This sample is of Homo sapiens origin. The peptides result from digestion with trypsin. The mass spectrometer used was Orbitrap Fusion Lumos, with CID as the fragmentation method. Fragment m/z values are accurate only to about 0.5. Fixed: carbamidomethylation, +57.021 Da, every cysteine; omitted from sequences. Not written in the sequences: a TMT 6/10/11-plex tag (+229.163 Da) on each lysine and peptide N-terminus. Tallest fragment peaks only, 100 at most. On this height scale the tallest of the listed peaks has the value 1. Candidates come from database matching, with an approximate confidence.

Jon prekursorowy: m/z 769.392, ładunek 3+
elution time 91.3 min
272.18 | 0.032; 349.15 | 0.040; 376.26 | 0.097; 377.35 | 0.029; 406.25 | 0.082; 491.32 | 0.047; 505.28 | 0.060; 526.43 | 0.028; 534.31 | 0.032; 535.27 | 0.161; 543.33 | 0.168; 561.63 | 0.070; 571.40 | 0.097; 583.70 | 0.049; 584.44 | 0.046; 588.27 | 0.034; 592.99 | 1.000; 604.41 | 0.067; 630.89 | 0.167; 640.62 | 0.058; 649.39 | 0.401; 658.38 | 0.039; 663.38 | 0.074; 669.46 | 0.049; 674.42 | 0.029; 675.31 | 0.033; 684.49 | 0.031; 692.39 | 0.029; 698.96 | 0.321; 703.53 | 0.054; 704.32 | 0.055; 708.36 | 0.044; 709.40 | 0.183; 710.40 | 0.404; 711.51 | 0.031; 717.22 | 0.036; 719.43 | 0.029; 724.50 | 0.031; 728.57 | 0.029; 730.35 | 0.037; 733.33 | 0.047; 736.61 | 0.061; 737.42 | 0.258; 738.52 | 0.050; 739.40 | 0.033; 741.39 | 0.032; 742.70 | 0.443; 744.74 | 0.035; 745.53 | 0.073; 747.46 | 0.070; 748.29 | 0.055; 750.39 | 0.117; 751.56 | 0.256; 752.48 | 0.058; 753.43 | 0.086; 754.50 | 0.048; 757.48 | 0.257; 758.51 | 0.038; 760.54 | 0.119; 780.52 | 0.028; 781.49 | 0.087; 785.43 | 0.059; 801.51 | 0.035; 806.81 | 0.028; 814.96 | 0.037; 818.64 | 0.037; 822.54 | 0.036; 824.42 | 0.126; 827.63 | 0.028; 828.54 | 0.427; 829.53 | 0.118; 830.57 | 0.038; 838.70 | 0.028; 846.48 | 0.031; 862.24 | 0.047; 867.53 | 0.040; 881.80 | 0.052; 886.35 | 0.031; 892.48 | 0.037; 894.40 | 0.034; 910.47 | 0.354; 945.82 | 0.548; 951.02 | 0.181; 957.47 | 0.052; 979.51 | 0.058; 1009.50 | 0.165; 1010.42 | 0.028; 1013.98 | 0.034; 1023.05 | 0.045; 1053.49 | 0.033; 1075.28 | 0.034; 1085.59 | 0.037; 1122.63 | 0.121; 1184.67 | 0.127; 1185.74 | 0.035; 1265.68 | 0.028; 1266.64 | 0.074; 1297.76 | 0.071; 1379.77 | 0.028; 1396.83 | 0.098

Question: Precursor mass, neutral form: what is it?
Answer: The m/z less the proton mass (1.00728), all multiplied by 3, is 2305.154 Da.

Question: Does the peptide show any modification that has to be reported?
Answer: No, there is none to report.

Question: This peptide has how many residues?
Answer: Number of residues: 19.

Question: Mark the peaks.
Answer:
349.15	y3 +SSR
406.25	y4 +G
535.27	y5 +E
663.38	y6 +Q
750.39	y7 +S
910.47	y8 +C
1009.50	y9 +V
505.28	y9^2
1122.63	y10 +L
571.40	b3 +DIL
658.38	b4 +S
957.47	b7 +NGQ
1085.59	b8 +Q
1184.67	b9 +V
592.99	b9^2
1297.76	b10 +L
649.39	b10^2
1396.83	b11 +V
698.96	b11^2
951.02	b15^2
979.51	b16^2 +G
1023.05	b17^2 +S
733.33	y7-NH3
543.33	a3 or b8^2
1010.42	y9 isotope
1185.74	b9 isotope

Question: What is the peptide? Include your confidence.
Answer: DILSNGQQVLVCSQEGSSR, 99%

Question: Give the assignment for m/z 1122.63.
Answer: The annotation at m/z 1122.63 is y10, which stands for the last 10 residues (LVCSQEGSSR), charge 1+.

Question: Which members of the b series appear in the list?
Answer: b3, b4, b7, b8, b9, b10, b11, b15, b16 and b17.

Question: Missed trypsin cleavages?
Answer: None present.